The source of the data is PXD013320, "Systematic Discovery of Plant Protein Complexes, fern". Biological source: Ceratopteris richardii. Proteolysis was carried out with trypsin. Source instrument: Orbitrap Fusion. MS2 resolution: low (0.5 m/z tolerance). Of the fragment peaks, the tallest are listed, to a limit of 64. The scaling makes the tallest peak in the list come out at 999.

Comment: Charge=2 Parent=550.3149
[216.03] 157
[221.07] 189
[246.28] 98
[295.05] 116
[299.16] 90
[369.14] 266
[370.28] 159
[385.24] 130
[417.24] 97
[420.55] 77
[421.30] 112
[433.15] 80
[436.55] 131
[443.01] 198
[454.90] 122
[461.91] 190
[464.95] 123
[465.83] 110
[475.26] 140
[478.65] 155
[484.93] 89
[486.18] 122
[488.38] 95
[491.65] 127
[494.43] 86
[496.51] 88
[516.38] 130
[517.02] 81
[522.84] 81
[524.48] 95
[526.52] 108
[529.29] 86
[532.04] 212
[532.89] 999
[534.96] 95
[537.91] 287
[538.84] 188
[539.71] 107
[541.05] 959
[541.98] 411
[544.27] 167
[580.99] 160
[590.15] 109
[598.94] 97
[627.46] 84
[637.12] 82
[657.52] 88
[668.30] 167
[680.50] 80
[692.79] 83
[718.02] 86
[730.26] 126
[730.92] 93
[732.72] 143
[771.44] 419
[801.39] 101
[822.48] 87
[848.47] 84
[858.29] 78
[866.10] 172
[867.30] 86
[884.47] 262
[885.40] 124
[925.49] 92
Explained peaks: y5 at 544.27, y7 at 771.44, y8 at 884.47, b2 at 216.03, b9 at 925.49, prec-H2O(2+) at 541.05, y8 isotope at 885.40
Candidate: NTLNINAIAR, confident
PTMs: none
Chemical formula: C46H82N16O15
Theoretical neutral mass: 1098.6146 Da
Intensity explained: 21%
Bonds covered: 4 of 9
Measured neutral mass: 1098.615 Da
Residues the ladder does not order: N1-T2, N4-I5, N6-A9